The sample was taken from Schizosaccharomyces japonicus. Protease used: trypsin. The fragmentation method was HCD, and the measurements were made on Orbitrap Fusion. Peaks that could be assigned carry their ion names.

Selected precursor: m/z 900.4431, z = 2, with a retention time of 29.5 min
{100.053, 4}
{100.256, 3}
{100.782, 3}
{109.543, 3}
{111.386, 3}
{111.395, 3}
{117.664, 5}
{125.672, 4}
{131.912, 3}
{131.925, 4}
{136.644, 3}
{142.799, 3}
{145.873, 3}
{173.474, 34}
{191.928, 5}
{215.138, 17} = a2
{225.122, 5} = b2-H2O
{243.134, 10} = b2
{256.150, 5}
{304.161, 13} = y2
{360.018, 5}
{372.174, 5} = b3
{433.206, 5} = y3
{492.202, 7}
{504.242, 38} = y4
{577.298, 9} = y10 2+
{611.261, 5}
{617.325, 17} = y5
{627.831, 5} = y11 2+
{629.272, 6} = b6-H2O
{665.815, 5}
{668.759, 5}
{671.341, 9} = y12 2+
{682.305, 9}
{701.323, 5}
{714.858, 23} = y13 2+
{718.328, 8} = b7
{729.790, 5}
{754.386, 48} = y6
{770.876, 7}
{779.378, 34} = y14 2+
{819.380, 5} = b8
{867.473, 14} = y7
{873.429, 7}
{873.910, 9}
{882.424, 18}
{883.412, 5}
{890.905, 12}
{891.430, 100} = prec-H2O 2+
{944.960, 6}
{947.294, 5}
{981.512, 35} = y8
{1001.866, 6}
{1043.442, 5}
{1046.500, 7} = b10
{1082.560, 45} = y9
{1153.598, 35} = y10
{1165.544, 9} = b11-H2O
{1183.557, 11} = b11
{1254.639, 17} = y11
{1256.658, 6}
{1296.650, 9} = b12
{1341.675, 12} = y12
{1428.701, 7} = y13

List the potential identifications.
EIESSTATNLHIAEER
Assignment confidence: very high

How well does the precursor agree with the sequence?
With a calculated m/z of 900.4421, the error comes to +1.1 ppm.